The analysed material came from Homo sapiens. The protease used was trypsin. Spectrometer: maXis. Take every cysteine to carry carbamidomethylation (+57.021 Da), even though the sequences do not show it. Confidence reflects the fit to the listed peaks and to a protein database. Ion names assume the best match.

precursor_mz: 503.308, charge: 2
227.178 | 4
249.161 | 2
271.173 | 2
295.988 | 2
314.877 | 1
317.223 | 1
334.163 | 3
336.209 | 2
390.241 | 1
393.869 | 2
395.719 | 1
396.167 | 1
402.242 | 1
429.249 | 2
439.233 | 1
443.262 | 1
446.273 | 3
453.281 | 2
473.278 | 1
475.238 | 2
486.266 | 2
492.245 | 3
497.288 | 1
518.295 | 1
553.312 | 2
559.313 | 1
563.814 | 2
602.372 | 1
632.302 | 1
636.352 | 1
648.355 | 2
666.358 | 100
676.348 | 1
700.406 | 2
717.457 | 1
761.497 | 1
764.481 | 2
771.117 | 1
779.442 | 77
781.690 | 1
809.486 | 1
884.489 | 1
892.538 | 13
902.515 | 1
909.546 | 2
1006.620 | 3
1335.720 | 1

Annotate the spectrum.
227.178 b2
390.241 int(LIY)
429.249 y4-NH3
446.273 y4
486.266 y5-NH3
666.358 y6
700.406 b7-H2O
779.442 y7

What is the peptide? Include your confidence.
LLIYGASIR, secure